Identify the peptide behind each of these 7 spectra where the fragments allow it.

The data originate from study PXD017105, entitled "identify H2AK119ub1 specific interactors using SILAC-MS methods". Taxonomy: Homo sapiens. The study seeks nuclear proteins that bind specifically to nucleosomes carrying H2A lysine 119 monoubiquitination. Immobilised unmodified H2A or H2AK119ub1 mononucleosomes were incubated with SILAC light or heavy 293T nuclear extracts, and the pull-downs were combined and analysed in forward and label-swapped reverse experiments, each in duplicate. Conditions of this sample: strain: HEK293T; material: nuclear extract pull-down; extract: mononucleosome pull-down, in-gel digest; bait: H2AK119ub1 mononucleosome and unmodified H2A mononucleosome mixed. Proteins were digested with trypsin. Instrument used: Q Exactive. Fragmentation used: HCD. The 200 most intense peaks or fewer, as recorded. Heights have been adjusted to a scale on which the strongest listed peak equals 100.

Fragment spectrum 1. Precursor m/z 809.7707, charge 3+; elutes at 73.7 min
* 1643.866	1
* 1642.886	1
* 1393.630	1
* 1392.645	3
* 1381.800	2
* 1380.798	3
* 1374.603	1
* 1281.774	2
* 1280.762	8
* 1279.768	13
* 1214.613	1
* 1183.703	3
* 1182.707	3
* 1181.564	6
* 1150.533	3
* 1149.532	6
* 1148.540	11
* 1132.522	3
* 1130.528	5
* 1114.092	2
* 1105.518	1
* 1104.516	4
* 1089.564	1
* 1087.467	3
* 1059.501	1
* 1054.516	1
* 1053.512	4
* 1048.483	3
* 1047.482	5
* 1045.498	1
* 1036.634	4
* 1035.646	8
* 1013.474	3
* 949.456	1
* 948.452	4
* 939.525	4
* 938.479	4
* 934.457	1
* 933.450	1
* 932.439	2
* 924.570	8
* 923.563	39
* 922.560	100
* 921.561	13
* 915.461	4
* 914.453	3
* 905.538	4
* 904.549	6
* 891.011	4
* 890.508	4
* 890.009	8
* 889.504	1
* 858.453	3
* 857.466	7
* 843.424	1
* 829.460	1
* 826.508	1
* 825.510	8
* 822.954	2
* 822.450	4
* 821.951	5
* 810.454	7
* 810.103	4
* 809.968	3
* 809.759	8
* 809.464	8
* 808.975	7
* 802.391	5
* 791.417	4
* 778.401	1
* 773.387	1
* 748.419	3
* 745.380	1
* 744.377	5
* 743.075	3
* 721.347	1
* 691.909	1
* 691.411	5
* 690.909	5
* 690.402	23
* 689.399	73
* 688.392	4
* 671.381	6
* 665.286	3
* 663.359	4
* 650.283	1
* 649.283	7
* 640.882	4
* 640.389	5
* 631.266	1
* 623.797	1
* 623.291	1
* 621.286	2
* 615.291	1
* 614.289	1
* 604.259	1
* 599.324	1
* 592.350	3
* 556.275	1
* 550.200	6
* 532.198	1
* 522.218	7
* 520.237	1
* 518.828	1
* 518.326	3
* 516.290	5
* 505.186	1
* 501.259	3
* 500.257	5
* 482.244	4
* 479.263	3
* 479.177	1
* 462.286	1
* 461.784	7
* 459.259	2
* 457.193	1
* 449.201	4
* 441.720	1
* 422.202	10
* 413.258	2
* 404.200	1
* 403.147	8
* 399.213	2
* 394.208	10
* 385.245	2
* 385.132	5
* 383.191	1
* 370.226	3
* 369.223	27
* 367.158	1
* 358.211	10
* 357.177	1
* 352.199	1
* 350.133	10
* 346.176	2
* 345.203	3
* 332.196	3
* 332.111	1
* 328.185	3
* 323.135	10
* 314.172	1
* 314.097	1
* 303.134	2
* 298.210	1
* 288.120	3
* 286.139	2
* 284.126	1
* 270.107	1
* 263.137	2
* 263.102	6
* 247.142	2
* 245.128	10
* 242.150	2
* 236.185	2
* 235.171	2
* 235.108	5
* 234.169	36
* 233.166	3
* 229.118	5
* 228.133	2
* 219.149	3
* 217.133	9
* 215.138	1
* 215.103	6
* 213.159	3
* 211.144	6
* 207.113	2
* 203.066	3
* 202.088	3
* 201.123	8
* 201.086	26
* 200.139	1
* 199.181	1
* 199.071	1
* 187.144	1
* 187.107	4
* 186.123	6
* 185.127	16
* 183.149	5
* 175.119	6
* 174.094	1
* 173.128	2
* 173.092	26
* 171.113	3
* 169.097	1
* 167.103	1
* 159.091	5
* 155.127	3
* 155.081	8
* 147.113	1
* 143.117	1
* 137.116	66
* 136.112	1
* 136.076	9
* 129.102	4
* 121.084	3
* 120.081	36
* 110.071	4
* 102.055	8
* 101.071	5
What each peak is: 102.055 [imm E], 120.081 [imm F], 121.084 [imm F 13C], 173.092 [a2], 174.094 [a2 13C], 183.149 [int LP-28], 185.127 [y1], 201.086 [b2], 202.088 [b2 13C], 203.066 [int SD], 211.144 [int LP], 217.133 [int PF-28], 219.149 [int FV-28], 234.169 [int PK[Label:13C(6)15N(2)]], 235.108 [int DF-28], 235.171 [int PK[Label:13C(6)15N(2)] 13C], 236.185 [int VK[Label:13C(6)15N(2)]], 245.128 [int PF], 247.142 [int FV], 263.102 [int DF], 270.107 [b3-18], 288.120 [b3], 332.196 [y2], 345.203 [y5^2], 346.176 [int TPF], 350.133 [int SDF], 358.211 [int PFL], 385.132 [b4-18], 399.213 [int K[Label:13C(6)15N(2)]FD], 403.147 [b4], 413.258 [y6^2], 449.201 [int SDFV], 459.259 [int TPFL], 461.784 [y7^2], 462.286 [y7^2 13C], 479.177 [int ESDF], 479.263 [y3], 500.257 [int K[Label:13C(6)15N(2)]FDT], 501.259 [int K[Label:13C(6)15N(2)]FDT 13C], 518.326 [y8^2], 518.828 [y8^2 13C], 532.198 [b5-18], 592.350 [y4], 614.289 [b11-18^2], 621.286 [a6], 623.291 [b11^2], 623.797 [b11^2 13C], 631.266 [b6-18], 640.389 [y10^2], 649.283 [b6], 650.283 [b6 13C], 689.399 [y5], 690.402 [y5 13C], 691.411 [y5 13C2], 743.075 [y18^3], 744.377 [b13-18^2], 748.419 [y12^2], 821.951 [y13^2], 822.450 [y13^2 13C], 822.954 [y13^2 13C2], 825.510 [y6], 826.508 [y6 13C], 890.009 [y14^2], 890.508 [y14^2 13C], 891.011 [y14^2 13C2], 905.538 [y7-17], 914.453 [b8-18], 922.560 [y7], 923.563 [y7 13C], 924.570 [y7 13C2], 1035.646 [y8], 1047.482 [b9], 1048.483 [b9 13C], 1114.092 [y18^2], 1130.528 [b10-18], 1148.540 [b10], 1182.707 [y9], 1183.703 [y9 13C], 1279.768 [y10], 1280.762 [y10 13C], 1281.774 [y10 13C2], 1380.798 [y11], 1381.800 [y11 13C], 1392.645 [b12], 1642.886 [y13]
Peptide call: AESDFVK[Label:13C(6)15N(2)]FDTPFLPK[Label:13C(6)15N(2)]PLFFR[Label:13C(6)15N(4)] - 99%
Formula: C100[13C]18H169N17[15N]8O29; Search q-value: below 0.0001; Taxon: Homo sapiens

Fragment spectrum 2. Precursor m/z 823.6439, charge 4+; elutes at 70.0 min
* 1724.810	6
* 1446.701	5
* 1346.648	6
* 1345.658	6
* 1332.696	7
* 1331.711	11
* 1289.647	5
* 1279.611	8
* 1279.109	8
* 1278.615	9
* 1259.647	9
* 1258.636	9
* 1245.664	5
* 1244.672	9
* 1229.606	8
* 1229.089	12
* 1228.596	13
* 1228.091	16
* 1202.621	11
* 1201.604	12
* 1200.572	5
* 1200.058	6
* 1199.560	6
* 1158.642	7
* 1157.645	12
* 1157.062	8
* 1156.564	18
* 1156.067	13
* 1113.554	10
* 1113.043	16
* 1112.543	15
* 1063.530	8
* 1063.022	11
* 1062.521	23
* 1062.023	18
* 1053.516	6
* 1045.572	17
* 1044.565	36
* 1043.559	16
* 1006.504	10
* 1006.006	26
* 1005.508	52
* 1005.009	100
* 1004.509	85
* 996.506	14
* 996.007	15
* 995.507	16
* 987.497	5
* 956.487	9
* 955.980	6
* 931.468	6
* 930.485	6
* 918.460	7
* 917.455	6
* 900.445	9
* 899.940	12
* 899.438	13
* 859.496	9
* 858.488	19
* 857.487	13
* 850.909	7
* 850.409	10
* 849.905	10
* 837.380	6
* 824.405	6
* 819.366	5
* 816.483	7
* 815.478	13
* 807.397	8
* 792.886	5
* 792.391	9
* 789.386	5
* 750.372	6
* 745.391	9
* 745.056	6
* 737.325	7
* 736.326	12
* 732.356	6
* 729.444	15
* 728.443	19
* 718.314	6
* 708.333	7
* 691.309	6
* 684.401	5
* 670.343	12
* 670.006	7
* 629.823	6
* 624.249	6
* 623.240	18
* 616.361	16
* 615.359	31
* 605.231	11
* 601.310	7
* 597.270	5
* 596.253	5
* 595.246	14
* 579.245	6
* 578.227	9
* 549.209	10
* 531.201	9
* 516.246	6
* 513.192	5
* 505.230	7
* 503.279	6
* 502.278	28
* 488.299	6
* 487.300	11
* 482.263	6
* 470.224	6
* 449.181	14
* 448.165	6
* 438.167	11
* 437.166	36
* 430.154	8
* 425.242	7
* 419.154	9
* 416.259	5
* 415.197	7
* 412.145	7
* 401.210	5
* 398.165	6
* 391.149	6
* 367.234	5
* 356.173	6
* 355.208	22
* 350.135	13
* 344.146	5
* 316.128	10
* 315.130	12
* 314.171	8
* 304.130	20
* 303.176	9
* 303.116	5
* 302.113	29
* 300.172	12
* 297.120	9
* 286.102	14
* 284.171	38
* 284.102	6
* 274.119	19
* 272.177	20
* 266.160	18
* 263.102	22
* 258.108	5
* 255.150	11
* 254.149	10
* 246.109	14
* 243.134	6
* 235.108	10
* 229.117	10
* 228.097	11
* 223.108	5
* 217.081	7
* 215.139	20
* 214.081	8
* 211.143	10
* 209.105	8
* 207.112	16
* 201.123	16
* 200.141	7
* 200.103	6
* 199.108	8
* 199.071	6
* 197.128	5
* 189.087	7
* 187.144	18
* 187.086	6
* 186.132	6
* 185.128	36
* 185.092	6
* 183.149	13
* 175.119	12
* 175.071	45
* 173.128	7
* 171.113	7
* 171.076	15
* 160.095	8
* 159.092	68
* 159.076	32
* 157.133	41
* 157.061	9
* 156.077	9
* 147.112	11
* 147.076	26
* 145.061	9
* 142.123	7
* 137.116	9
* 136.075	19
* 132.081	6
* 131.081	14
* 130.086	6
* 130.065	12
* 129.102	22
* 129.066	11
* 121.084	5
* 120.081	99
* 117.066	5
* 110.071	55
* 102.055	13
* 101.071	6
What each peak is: 110.071 [imm H], 117.066 [int GS-28], 120.081 [imm F], 121.084 [imm F 13C], 129.102 [y1-18], 130.086 [y1-17], 131.081 [int TG-28], 145.061 [int GS], 147.076 [a2], 147.112 [y1], 157.061 [b2-18], 159.076 [int TG], 159.092 [imm W], 160.095 [imm W 13C], 171.076 [int ST-18], 173.128 [int SL-28], 175.071 [b2], 183.149 [int PL-28], 185.092 [int SP], 187.144 [int LT-28], 189.087 [int ST], 197.128 [int LT-18], 199.071 [int TD-18], 201.123 [int SL], 207.112 [int SF-28], 209.105 [int AH], 211.143 [int PL], 215.139 [int LT], 217.081 [int TD], 228.097 [int TGS-18], 235.108 [int SF], 246.109 [int TGS], 263.102 [int FD], 266.160 [y2-18], 272.177 [int WL-28], 274.119 [int DW-28], 284.171 [y2], 300.172 [int WL], 302.113 [int DW], 303.116 [int DW 13C], 304.130 [b3-18], 350.135 [int SFD], 355.208 [y3], 356.173 [int FAH], 415.197 [int DWL], 419.154 [b4-18], 437.166 [b4], 438.167 [b4 13C], 449.181 [int FDW], 502.278 [y4], 503.279 [y4 13C], 516.246 [int DWLT], 531.201 [int PSSD[Carbamidomethyl]S], 595.246 [a5], 596.253 [a5 13C], 605.231 [b5-18], 615.359 [y5], 616.361 [y5 13C], 623.240 [b5], 624.249 [b5 13C], 629.823 [y11^2], 670.006 [y18^3], 670.343 [y18^3 13C], 708.333 [a6], 718.314 [b6-18], 728.443 [y6], 729.444 [y6 13C], 736.326 [b6], 737.325 [b6 13C], 792.391 [y14^2], 792.886 [y14^2 13C], 815.478 [y7], 816.483 [y7 13C], 837.380 [b7], 849.905 [y15^2], 850.409 [y15^2 13C], 850.909 [y15^2 13C2], 899.438 [y16^2], 899.940 [y16^2 13C], 900.445 [y16^2 13C2], 955.980 [y17^2], 956.487 [y17^2 13C], 995.507 [y18-18^2], 996.007 [y18-18^2 13C], 996.506 [y18-18^2 13C2], 1004.509 [y18^2], 1005.009 [y18^2 13C], 1005.508 [y18^2 13C2], 1006.006 [y18^2 13C3], 1053.516 [y19-17^2], 1062.023 [y19^2], 1062.521 [y19^2 13C], 1063.022 [y19^2 13C2], 1063.530 [y19^2 13C3], 1112.543 [y20^2], 1113.043 [y20^2 13C], 1113.554 [y20^2 13C2], 1156.067 [y21^2], 1156.564 [y21^2 13C], 1157.062 [y21^2 13C2], 1228.091 [y23^2], 1228.596 [y23^2 13C], 1229.089 [y23^2 13C2], 1258.636 [y11], 1259.647 [y11 13C], 1278.615 [y24^2], 1279.109 [y24^2 13C], 1279.611 [y24^2 13C2], 1345.658 [y12], 1446.701 [y13]
Peptide call: SSFDWLTGSSTDPLVDHTSPSSD[Carbamidomethyl]SLLFAHK - 35% or SSFDWLTGSSTDPLVDH[Carbamidomethyl]TSPSSDSLLFAHK - 30%
Positional isomers that this scan does not fully resolve.

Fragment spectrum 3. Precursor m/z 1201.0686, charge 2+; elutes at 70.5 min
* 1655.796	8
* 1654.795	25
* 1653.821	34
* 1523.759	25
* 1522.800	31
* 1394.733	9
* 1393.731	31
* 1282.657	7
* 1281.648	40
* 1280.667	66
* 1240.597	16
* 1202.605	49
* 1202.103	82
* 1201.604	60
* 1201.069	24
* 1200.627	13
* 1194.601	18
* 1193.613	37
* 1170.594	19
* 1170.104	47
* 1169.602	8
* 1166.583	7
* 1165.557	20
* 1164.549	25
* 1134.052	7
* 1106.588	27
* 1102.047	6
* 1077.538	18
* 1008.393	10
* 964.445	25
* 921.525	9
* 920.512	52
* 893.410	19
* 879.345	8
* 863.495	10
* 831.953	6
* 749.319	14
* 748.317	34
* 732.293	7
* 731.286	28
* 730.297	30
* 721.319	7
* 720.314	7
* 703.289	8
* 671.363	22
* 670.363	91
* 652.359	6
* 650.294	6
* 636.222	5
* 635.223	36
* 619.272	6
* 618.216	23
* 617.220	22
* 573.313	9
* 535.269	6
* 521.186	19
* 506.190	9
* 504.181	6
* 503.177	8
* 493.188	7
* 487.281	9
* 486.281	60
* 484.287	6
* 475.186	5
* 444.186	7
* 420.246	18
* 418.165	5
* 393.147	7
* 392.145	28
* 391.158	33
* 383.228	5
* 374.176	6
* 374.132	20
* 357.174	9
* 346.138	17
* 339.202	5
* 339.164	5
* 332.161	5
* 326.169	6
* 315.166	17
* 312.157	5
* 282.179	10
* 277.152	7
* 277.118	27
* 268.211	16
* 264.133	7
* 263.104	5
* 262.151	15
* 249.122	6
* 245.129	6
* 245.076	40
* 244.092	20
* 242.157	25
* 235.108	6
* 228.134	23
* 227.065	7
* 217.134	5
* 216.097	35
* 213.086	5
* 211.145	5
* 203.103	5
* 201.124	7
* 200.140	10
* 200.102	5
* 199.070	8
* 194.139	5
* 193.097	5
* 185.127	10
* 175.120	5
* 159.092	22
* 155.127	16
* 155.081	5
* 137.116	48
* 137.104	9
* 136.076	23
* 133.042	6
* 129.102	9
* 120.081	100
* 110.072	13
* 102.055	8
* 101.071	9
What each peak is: 102.055 [a1], 120.081 [imm F], 137.116 [y1-18], 155.127 [y1], 159.092 [imm W], 194.139 [int GK[Label:13C(6)15N(2)]], 200.140 [int NI-28], 201.124 [int IS], 216.097 [int EN-28], 217.134 [int IM-28], 227.065 [b2-18], 228.134 [int NI], 235.108 [int FS], 242.157 [y2], 244.092 [int EN], 245.076 [b2], 245.129 [int IM], 249.122 [int FE-28], 263.104 [int DF], 277.118 [int FE], 332.161 [int SPF], 339.164 [int ENI-18], 357.174 [int ENI], 374.132 [b3-18], 391.158 [int FEN], 392.145 [b3], 393.147 [b3 13C], 486.281 [y4], 487.281 [y4 13C], 493.188 [a4], 503.177 [b4-18], 506.190 [int DFEN], 521.186 [b4], 573.313 [y5], 617.220 [b5-18], 618.216 [b5-17], 635.223 [b5], 636.222 [b5 13C], 652.359 [y6-18], 670.363 [y6], 671.363 [y6 13C], 720.314 [a6], 730.297 [b6-18], 731.286 [b6-17], 732.293 [b6-17 13C], 748.317 [b6], 749.319 [b6 13C], 863.495 [y8], 879.345 [b7], 920.512 [y9], 1008.393 [b8], 1106.588 [y10], 1193.613 [y11], 1201.069 [p^2], 1280.667 [y12], 1393.731 [y13], 1394.733 [y13 13C], 1522.800 [y14], 1653.821 [y15]
Peptide call: EDFENIMEISSWGGK[Label:13C(6)15N(2)]PSPFSK[Label:13C(6)15N(2)] - 99%
Formula: C95[13C]12H157N21[15N]4O35S; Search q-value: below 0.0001; Taxon: Homo sapiens

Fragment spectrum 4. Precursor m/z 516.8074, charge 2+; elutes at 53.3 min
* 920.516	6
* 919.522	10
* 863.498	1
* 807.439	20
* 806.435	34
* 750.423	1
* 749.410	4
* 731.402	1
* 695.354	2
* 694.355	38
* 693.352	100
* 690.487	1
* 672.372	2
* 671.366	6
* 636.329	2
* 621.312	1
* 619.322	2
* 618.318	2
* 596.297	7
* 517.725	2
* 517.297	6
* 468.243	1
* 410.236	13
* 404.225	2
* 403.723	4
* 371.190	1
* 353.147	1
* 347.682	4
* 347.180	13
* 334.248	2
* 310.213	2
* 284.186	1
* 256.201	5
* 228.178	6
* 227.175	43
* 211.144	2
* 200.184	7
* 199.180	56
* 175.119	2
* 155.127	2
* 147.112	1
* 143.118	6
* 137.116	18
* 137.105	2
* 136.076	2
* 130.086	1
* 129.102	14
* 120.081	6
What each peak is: no ion series assigned
Peptide call: unknown

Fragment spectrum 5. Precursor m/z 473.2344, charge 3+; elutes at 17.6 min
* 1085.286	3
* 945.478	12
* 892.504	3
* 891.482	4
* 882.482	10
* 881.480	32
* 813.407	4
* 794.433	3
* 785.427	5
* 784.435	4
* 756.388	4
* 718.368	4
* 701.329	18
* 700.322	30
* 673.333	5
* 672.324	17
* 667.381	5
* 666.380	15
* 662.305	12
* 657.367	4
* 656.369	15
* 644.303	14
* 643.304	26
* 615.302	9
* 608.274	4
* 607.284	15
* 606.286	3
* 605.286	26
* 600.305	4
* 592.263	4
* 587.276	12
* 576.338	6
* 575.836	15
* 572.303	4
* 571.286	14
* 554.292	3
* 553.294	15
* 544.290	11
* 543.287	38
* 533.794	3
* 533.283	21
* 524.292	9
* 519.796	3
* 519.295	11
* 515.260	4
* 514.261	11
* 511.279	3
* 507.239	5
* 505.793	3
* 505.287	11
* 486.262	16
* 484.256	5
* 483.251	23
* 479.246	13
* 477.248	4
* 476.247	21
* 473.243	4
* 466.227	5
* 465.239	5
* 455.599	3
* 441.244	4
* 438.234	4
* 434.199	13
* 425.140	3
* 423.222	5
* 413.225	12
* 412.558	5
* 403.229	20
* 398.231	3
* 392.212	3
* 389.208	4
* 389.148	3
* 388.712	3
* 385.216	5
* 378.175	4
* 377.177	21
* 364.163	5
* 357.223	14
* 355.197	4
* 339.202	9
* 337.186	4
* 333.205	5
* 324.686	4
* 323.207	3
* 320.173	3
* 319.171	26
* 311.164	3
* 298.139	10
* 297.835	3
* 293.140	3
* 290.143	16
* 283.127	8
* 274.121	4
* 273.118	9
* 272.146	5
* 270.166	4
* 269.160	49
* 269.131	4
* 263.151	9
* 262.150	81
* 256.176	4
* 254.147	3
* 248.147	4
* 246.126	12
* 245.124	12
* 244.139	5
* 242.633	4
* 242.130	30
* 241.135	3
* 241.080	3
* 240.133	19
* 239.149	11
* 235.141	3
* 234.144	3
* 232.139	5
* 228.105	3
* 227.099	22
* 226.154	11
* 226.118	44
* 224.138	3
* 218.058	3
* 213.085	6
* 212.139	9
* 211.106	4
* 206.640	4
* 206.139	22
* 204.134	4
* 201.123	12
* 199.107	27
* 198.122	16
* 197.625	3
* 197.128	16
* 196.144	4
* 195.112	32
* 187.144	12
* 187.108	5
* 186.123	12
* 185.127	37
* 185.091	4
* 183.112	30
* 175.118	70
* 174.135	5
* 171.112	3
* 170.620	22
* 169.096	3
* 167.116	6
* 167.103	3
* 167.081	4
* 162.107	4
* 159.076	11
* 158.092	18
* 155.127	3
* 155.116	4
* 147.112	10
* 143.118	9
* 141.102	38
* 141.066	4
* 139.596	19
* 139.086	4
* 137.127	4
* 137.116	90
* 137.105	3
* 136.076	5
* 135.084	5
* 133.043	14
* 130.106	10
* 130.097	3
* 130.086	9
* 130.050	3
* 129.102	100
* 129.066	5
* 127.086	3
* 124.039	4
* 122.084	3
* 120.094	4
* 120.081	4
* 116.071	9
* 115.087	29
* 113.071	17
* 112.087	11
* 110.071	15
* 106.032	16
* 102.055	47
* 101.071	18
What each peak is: 102.055 [imm E], 112.087 [imm R-17], 120.081 [b2-17^2], 158.092 [y1-17], 175.118 [y1], 239.149 [b2-17], 244.139 [y2-18], 245.124 [y2-17], 256.176 [b2], 262.150 [y2], 263.151 [y2 13C], 357.223 [a3], 377.177 [y3], 385.216 [b3], 476.247 [y4], 477.248 [y4 13C], 486.262 [a4], 514.261 [b4], 515.260 [b4 13C], 587.276 [y5-18], 605.286 [y5], 606.286 [y5 13C], 672.324 [a5], 673.333 [a5 13C], 700.322 [b5], 701.329 [b5 13C], 718.368 [y6], 813.407 [b6]
Peptide call: VREEE[Carbamidomethyl]IEVDSR - 40% or VREE[Carbamidomethyl]EIEVDSR - 30%
Positional isomers that this scan does not fully resolve.

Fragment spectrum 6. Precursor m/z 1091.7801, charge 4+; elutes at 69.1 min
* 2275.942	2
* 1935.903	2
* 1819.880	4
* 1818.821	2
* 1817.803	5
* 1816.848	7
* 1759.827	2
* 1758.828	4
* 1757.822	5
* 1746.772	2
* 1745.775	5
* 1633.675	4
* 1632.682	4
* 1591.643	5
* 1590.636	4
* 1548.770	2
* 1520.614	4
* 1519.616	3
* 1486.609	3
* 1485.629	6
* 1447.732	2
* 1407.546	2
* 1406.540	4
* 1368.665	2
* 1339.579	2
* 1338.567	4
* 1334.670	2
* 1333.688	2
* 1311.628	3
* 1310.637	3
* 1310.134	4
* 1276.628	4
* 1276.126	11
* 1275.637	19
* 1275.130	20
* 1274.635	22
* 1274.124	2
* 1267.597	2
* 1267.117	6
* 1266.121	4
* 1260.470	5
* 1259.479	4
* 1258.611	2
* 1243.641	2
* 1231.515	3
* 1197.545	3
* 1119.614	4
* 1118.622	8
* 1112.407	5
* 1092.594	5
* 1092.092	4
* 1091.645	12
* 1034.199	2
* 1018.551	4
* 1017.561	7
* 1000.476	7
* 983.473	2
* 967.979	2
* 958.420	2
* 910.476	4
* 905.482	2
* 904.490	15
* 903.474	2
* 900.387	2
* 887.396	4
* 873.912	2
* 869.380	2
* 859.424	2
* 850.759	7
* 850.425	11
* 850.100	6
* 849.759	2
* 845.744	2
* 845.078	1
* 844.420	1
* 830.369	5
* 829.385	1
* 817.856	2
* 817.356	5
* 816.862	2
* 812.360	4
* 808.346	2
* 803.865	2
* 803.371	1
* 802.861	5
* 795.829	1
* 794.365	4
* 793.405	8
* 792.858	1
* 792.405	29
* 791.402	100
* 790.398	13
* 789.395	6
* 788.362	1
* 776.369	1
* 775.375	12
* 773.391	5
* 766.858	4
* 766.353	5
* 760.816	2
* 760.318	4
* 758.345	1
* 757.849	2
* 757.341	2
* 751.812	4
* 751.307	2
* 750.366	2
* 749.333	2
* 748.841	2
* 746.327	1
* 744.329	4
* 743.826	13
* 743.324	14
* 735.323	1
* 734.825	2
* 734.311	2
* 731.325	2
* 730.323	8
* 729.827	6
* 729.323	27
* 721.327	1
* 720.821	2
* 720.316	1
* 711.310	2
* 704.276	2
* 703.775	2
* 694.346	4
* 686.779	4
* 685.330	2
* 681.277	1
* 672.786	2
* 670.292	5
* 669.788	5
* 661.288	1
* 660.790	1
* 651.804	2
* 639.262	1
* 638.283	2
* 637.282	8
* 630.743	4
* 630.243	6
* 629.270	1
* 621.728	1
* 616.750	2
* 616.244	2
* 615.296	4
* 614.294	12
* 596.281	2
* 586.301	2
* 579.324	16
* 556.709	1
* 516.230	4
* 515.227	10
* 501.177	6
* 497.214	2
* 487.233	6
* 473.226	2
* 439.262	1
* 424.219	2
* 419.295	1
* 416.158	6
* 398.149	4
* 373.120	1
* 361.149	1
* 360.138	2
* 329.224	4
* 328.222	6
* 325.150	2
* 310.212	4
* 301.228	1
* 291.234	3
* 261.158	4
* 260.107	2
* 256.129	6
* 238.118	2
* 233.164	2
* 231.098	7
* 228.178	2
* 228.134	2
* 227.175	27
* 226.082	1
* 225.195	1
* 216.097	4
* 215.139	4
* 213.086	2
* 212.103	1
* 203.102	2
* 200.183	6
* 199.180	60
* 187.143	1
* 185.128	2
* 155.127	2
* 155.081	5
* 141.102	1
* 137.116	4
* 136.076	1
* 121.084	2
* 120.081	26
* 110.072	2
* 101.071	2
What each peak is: 101.071 [imm Q], 110.072 [imm H], 120.081 [imm F], 121.084 [imm F 13C], 137.116 [y1-18], 155.081 [int PG], 155.127 [y1], 185.128 [int LA], 187.143 [int IT-28], 199.180 [a2], 200.183 [a2 13C], 203.102 [int TE-28], 213.086 [int PD], 215.139 [int IT], 216.097 [int TN], 227.175 [b2], 228.178 [b2 13C], 231.098 [int TE], 233.164 [int FL-28], 238.118 [int PGT-18], 256.129 [int PGT], 260.107 [int C[Carbamidomethyl]V], 261.158 [int FL], 291.234 [y2], 310.212 [b3-18], 328.222 [b3], 360.138 [int TEE], 416.158 [int PGTC[Carbamidomethyl]], 419.295 [y3], 501.177 [int PDC[Carbamidomethyl]Q], 515.227 [int PGTC[Carbamidomethyl]V], 516.230 [int PGTC[Carbamidomethyl]V 13C], 579.324 [y4], 586.301 [b5], 614.294 [int PGTC[Carbamidomethyl]VV], 615.296 [int PGTC[Carbamidomethyl]VV 13C], 637.282 [int PDC[Carbamidomethyl]QK[Label:13C(6)15N(2)]], 638.283 [int PDC[Carbamidomethyl]QK[Label:13C(6)15N(2)] 13C], 660.790 [b11-18^2], 661.288 [b11-18^2 13C], 669.788 [b11^2], 670.292 [b11^2 13C], 694.346 [y5], 734.311 [b12-18^2], 734.825 [b12-17^2], 735.323 [b12-17^2 13C], 743.324 [b12^2], 743.826 [b12^2 13C], 744.329 [b12^2 13C2], 773.391 [y6-18], 791.402 [y6], 792.405 [y6 13C], 793.405 [y6 13C2], 808.346 [b13-17^2], 812.360 [b7-17], 816.862 [b13^2], 829.385 [b7], 850.100 [y23^3], 900.387 [b15-17^2], 904.490 [y7], 910.476 [y16^2], 958.420 [b8], 967.979 [y17^2], 1017.561 [y8], 1118.622 [y9], 1266.121 [y23-17^2], 1274.635 [y23^2], 1275.130 [y23^2 13C], 1275.637 [y23^2 13C2], 1310.134 [y24^2], 1310.637 [y24^2 13C], 1333.688 [y11], 1338.567 [b11], 1339.579 [b11 13C], 1447.732 [y12], 1485.629 [b12], 1548.770 [y13], 1632.682 [b13], 1633.675 [b13 13C], 1745.775 [b14], 1746.772 [b14 13C], 1816.848 [b15]
Peptide call: LITEENEEEHNFFLAPGTC[Carbamidomethyl]VVDTGITNSQTLIPDC[Carbamidomethyl]QK[Label:13C(6)15N(2)]K[Label:13C(6)15N(2)] - 90%
Formula: C175[13C]12H295N45[15N]4O66S2; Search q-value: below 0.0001; Taxon: Homo sapiens

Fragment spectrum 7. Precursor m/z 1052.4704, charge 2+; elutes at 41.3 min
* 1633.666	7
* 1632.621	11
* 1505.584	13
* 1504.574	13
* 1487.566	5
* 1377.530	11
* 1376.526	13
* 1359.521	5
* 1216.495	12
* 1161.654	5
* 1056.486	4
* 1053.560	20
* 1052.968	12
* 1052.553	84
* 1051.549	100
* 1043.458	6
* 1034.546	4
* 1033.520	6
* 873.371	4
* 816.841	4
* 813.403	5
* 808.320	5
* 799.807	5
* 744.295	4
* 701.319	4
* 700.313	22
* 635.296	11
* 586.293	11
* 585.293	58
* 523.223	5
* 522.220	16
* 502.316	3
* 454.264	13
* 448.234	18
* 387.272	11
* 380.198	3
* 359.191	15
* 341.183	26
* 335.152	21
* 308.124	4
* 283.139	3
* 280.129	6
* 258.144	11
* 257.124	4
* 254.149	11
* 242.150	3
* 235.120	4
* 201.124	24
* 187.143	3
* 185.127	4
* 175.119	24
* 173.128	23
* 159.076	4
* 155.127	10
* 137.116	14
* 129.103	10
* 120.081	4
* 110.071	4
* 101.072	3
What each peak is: 101.072 [imm Q], 110.071 [imm H], 159.076 [int GT], 173.128 [a2], 175.119 [y1], 185.127 [int AI], 201.124 [b2], 242.150 [int IQ], 257.124 [int QQ], 258.144 [b3], 335.152 [y2], 341.183 [b4-18], 359.191 [b4], 448.234 [y3], 454.264 [b5-18], 585.293 [y4], 586.293 [y4 13C], 700.313 [y5], 701.319 [y5 13C], 744.295 [y11-17^2], 808.320 [y12-17^2], 813.403 [y6], 816.841 [y12^2], 873.371 [y13^2], 1043.458 [p-18^2], 1056.486 [y8], 1359.521 [y10-17], 1376.526 [y10], 1377.530 [y10 13C], 1487.566 [y11-17]
Peptide call: SLGTIQQC[Carbamidomethyl]C[Carbamidomethyl]D[Carbamidomethyl]AIDHLC[Carbamidomethyl]R - 70%